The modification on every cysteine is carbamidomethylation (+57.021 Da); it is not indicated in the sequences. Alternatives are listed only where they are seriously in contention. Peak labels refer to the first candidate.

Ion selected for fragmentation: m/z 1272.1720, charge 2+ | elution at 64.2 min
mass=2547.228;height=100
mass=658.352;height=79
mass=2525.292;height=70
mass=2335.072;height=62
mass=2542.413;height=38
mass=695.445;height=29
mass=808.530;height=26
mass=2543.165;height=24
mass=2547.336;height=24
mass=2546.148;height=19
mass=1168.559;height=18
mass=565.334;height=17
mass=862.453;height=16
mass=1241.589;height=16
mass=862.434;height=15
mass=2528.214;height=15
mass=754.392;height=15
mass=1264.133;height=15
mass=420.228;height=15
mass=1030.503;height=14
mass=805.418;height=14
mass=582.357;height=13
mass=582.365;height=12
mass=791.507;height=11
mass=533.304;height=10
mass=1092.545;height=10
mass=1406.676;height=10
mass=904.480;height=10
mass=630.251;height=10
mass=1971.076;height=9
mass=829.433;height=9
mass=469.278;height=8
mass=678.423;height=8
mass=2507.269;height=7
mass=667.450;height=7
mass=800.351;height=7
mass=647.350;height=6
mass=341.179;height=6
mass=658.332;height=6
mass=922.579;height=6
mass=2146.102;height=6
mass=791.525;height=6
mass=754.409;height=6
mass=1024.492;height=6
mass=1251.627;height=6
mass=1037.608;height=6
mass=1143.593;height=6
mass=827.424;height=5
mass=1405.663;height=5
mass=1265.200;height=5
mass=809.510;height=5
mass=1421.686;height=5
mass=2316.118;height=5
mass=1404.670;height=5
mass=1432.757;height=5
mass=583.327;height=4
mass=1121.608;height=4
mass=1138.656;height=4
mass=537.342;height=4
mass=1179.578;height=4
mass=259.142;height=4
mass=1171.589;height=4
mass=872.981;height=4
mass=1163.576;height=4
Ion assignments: 420.228 [y3 +CLK], 533.304 [y4 +L], 647.350 [y5 +N], 904.480 [y7 +AW], 1092.545 [y9 +ST], 1179.578 [y10 +S], 1405.663 [y12 +PE], 2146.102 [y19], 469.278 [b5], 582.357 [b6 +I], 695.445 [b7 +L], 808.530 [b8 +I], 922.579 [b9 +N], 1037.608 [b10 +D], 1138.656 [b11 +T], 565.334 [b6-17], 678.423 [b7-17], 791.507 [b8-17], 1121.608 [b11-17], 667.450 [a7]
Match: GLLNAILINDTPESSTAWNLCLK (0.99)
Modified residues: only the fixed ones; Calculated monoisotopic mass: 2542.3101 Da; Error: +7.6 ppm; Bonds covered: 14 of 22; Protein: ornithine aminotransferase (rocD, A0A3M7TM28); Location: 349-371; Neutral mass: 2542.329 Da; Residues whose order the peaks leave open: G1-N4, P12-E13, S15-T16, A17-W18, C21-K23

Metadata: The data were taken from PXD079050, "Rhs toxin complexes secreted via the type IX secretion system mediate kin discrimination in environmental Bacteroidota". The sample under study is from Chryseobacterium nematophagum. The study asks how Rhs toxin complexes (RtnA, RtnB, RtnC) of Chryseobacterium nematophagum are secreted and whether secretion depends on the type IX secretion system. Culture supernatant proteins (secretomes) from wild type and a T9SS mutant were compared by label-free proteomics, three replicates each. The digesting enzyme was trypsin. Measurements were performed with timsTOF HT as the instrument.